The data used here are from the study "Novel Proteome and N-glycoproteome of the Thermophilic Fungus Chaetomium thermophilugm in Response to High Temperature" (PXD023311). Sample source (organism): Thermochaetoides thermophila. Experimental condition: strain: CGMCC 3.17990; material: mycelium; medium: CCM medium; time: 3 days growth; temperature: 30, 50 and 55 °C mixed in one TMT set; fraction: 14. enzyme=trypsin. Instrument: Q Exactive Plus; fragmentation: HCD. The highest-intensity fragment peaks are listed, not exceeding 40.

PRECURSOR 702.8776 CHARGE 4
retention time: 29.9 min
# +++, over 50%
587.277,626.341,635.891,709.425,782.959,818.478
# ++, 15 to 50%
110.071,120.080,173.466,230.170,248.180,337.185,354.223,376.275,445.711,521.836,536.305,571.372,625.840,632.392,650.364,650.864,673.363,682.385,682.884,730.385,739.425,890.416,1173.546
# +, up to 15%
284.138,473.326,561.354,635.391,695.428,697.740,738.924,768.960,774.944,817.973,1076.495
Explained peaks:
* 376.275 = y1 +K(+229.16)
* 536.305 = y2 +C(+57.02)
* 673.363 = y3 +H
* 337.185 = y3++
* 730.385 = y4 +G
* 890.416 = y5 +C(+57.02)
* 445.711 = y5++
* 1076.495 = y6 +W
* 1173.546 = y7 +P
* 587.277 = y7++
* 521.836 = b6++
* 571.372 = b7++ +V
* 635.891 = b8++ +E
* 709.425 = b9++ +F
* 782.959 = b10++ +F
* 818.478 = b11++ +A
* 284.138 = PW internal
* 110.071 = immonium H
* 120.080 = immonium F
* 230.170 = whole tag
Matches:
1. (+229.16)-SGK(+229.16)PTLVEFFAPWC(+57.02)GHC(+57.02)K(+229.16), probability 99%
Formula: C121[13C]12H201N28[15N]3O31S2
Precursor mass error: -1.7 ppm
Matched intensity: 68%
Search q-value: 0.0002
Protein: protein disulfide-isomerase (CTHT_0065740, G0SGB6)
Position in protein: 37-54
Species: Chaetomium thermophilum
Observed mass: 2807.481 Da
Residues the ladder does not order: S1-L6